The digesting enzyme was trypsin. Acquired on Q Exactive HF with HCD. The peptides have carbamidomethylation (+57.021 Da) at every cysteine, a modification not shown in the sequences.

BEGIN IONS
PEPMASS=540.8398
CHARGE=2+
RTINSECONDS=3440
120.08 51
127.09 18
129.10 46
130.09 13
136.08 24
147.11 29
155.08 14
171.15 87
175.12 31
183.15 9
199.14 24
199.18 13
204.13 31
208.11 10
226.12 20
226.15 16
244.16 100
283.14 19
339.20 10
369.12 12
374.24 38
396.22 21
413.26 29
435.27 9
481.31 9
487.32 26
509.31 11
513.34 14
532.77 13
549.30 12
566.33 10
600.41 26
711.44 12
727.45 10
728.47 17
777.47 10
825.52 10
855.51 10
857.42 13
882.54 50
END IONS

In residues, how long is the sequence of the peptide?
Peptide length = 11 residues.

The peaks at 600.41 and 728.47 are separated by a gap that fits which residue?
Peak-to-peak difference 128.06; matches glutamine (Q), residue mass 128.06.

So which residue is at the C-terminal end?
Lysine, K.

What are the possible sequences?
{"VVGPQLIGIGK": "99%"}

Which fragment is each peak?
147.11 (y1); 204.13 (y2); 374.24 (y4); 487.32 (y5); 244.16 (y5(2+)); 600.41 (y6); 728.47 (y7); 825.52 (y8); 413.26 (y8(2+)); 882.54 (y9); 199.14 (b2); 129.10 (y1-H2O); 130.09 (y1-NH3); 711.44 (y7-NH3); 171.15 (a2); 127.09 (internal GP-CO); 155.08 (internal GP); 226.12 (internal PQ); 283.14 (internal GPQ); 339.20 (internal PQL); 396.22 (internal GPQL); 509.31 (internal PQLIG)

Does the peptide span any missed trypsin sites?
No site was missed.

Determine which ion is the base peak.
m/z 244.16 = y5(2+); the last 5 residues (IGIGK), charge 2+.

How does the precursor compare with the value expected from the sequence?
Calculated m/z: 540.8424; error: -4.8 ppm.